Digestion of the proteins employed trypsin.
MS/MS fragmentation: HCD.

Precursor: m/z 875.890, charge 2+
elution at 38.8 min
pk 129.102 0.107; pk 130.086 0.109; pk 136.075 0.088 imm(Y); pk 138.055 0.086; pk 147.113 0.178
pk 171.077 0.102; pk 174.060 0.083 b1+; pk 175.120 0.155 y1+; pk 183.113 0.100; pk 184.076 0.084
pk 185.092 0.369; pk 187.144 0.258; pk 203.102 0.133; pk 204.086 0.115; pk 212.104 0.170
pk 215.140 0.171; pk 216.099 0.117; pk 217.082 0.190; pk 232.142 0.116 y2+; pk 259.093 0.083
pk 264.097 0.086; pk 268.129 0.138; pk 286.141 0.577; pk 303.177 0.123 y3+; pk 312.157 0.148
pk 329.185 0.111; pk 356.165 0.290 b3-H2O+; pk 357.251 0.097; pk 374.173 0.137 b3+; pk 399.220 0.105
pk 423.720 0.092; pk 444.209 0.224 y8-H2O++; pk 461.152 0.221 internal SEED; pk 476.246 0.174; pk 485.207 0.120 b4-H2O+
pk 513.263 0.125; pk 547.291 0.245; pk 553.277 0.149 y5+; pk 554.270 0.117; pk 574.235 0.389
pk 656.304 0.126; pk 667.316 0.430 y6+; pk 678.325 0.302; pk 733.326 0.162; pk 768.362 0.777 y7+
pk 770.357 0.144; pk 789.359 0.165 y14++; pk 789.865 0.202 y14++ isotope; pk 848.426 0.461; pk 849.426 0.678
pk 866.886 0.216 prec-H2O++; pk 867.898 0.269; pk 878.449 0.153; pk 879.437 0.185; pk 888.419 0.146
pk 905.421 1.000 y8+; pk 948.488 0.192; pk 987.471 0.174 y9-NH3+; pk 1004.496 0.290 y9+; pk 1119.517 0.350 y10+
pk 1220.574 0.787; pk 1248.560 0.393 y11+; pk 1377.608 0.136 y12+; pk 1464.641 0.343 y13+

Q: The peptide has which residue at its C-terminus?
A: Arginine [R].

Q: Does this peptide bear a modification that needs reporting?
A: Yes, it has acetylation on the N-terminus.

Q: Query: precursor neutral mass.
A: 1749.765 Da, from (m/z − 1.00728) × 2.

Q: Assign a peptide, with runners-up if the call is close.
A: [+42.0106]-MLSEEDVHTNSYAGR, probability 0.99

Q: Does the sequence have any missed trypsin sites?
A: The peptide contains none.